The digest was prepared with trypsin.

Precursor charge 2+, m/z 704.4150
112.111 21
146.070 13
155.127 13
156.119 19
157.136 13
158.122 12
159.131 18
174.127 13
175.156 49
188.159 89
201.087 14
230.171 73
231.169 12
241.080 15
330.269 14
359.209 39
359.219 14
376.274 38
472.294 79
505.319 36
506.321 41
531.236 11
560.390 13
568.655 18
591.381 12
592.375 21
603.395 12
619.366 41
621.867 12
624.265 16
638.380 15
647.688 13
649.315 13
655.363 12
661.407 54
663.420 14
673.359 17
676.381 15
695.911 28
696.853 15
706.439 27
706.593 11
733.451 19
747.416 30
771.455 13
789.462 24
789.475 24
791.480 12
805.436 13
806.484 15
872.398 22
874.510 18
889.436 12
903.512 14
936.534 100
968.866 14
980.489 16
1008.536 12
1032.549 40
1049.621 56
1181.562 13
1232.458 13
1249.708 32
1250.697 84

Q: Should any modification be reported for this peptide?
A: Yes. Modification list: a TMT 6/10/11-plex tag on the N-terminus and a TMT 6/10/11-plex tag on K9.

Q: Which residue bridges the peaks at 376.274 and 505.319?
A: The residue matching the gap of 129.045 is glutamate (E), residue mass 129.043.

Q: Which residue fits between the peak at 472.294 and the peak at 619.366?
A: Between the peaks lies a gap of 147.072, matching phenylalanine (F), for which the residue mass is 147.068.

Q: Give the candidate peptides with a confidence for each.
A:
1. (+229.16)-ELFGAGVEK(+229.16) - 0.99

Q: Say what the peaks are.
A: 376.274 = y1+ +K(+229.16) | 505.319 = y2+ +E | 661.407 = y4+ +GV | 789.462 = y6+ +GA | 936.534 = y7+ +F | 1049.621 = y8+ +L | 359.209 = b1+ +(+229.16)-E | 472.294 = b2+ +L | 619.366 = b3+ +F | 676.381 = b4+ +G | 747.416 = b5+ +A | 903.512 = b7+ +GV | 1032.549 = b8+ +E | 771.455 = y6-H2O+ | 591.381 = a3+ | 695.911 = precursor-NH3++ | 230.171 = cleaved tag

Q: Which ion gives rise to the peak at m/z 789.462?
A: The identity of the m/z 789.462 peak is y6+: the last 6 residues (GAGVEK), charge 1+.